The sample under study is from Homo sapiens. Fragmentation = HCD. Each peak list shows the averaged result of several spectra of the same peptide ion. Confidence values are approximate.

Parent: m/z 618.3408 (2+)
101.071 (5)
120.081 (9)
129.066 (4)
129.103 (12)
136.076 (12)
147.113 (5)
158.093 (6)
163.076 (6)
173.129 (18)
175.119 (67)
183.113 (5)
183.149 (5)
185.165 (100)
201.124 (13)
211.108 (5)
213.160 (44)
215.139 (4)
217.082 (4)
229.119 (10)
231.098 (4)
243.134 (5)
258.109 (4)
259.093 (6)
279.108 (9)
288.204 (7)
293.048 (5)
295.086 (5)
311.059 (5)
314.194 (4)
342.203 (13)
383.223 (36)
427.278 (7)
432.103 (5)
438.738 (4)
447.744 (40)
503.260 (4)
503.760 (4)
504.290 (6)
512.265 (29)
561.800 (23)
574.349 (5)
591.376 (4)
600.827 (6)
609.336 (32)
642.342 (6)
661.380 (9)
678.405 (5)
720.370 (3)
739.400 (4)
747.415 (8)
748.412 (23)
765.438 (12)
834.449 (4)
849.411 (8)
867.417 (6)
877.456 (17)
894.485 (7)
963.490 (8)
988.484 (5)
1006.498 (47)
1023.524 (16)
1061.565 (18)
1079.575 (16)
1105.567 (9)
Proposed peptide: LVEESSFLRR [0.99]
Organism: Homo sapiens
Explained peaks:
ion	m/z
immonium F	120.081
y1-NH3	158.093
y1	175.119
a2	185.165
int. VE-CO	201.124
int. VE-H2O	211.108
b2	213.160
int. ES	217.082
int. VE	229.119
int. EE-CO	231.098
int. EE	259.093
y2-NH3	314.194
b3	342.203
y6++	383.223
y3-NH3	427.278
y7-H2O++	438.738
y7++	447.744
y8-H2O++	503.260
y8-H2O++ isotope	503.760
int. SFLR	504.290
y8++	512.265
y9++	561.800
y4-NH3	574.349
y4	591.376
precursor-H2O++	609.336
y5-NH3	661.380
y5	678.405
y6-NH3	748.412
y6	765.438
y7-NH3	877.456
y7	894.485
y8-NH3	1006.498
y8	1023.524
b9	1061.565
y9-NH3	1105.567